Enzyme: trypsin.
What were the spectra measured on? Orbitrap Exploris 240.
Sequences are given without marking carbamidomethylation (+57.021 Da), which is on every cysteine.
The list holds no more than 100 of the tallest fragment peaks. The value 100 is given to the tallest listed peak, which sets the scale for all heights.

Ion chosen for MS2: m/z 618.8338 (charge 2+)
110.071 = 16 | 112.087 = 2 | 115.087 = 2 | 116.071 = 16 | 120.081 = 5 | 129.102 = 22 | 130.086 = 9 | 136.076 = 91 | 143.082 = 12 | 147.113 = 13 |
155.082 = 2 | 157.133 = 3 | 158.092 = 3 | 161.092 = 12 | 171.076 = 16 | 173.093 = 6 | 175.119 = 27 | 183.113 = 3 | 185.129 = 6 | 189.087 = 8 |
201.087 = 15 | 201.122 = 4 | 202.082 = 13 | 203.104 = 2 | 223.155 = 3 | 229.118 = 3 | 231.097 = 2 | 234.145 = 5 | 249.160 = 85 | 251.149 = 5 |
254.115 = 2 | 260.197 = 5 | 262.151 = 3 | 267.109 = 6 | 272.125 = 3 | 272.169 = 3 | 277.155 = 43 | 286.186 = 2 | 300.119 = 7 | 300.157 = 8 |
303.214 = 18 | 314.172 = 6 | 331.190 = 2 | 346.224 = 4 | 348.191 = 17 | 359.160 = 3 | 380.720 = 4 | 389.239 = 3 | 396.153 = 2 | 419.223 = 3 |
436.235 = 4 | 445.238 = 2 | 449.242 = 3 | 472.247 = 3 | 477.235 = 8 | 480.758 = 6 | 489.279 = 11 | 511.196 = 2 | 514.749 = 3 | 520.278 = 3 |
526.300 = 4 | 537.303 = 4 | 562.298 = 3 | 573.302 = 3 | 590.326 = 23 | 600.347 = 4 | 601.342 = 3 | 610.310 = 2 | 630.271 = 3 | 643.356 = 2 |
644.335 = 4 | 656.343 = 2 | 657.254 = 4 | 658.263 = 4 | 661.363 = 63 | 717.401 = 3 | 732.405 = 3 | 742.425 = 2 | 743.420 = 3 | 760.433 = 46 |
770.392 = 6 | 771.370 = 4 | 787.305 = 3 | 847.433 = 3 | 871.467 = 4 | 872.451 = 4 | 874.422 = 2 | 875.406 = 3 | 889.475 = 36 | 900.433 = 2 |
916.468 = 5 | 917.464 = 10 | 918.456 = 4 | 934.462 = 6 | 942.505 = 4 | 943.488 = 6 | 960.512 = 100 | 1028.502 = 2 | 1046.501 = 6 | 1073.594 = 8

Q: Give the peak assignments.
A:
175.119,y1
303.214,y2
489.279,y4
590.326,y5
661.363,y6
760.433,y7
380.720,y7^2
889.475,y8
445.238,y8^2
960.512,y9
480.758,y9^2
1073.594,y10
537.303,y10^2
277.155,b2
348.191,b3
477.235,b4
158.092,y1-17
286.186,y2-17
472.247,y4-17
573.302,y5-17
643.356,y6-18
644.335,y6-17
742.425,y7-18
871.467,y8-18
872.451,y8-17
436.235,y8-18^2
942.505,y9-18
943.488,y9-17
249.160,a2
449.242,a4
155.082,internal AT-18
157.133,internal LA-28
173.093,internal AT
185.129,internal LA
201.087,internal AE
201.122,internal EV-28
229.118,internal EV
300.157,internal AEV
314.172,internal LAE
112.087,immonium R-17
136.076,immonium Y

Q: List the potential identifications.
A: YLAEVATGEKR
Chance of being right: 0.99

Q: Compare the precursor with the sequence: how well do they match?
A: The calculated m/z equals 618.8328; accordingly, the error equals +1.7 ppm.

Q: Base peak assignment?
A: Identity of m/z 960.512: y9 - the last 9 residues (AEVATGEKR), charge 1+.

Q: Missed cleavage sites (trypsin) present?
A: Yes, 1: after K10.